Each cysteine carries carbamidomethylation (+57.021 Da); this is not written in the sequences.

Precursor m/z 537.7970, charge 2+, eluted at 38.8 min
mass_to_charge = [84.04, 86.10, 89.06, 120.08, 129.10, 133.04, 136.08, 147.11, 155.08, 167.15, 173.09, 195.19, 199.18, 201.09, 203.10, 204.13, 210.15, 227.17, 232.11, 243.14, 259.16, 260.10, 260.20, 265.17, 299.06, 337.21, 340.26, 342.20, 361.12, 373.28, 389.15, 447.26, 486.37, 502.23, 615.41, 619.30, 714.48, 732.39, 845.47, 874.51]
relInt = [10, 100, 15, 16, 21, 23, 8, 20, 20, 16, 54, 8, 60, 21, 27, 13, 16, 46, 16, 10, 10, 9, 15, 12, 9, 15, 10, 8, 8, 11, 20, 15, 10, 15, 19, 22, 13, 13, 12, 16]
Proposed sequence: AECVELLLK [99%]
Modifications: only the fixed ones | Calculated mass: 1073.5791 Da | Bond coverage: 7 of 8 | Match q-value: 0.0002 | Protein match: STI1/HOP DP domain-containing protein (LOC112285686, A9RGG9) | Residues: 298-306 | Order not shown by the fragments: A1-E2
Annotated peaks:
y(1) +K: 147.11
y(2) +L: 260.20
y(3) +L: 373.28
y(4) +L: 486.37
y(5) +E: 615.41
y(6) +V: 714.48
y(7) +C: 874.51
b(2) +AE: 201.09
b(3) +C: 361.12
y(1)-18: 129.10
a(2): 173.09
int LLL: 340.26
int VEL: 342.20
int ECV: 389.15
int CVEL: 502.23
immonium E-18: 84.04
immonium L/I: 86.10
immonium C(cam): 133.04

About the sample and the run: The protein sample was treated with trypsin for digestion. Acquisition instrument: Q Exactive.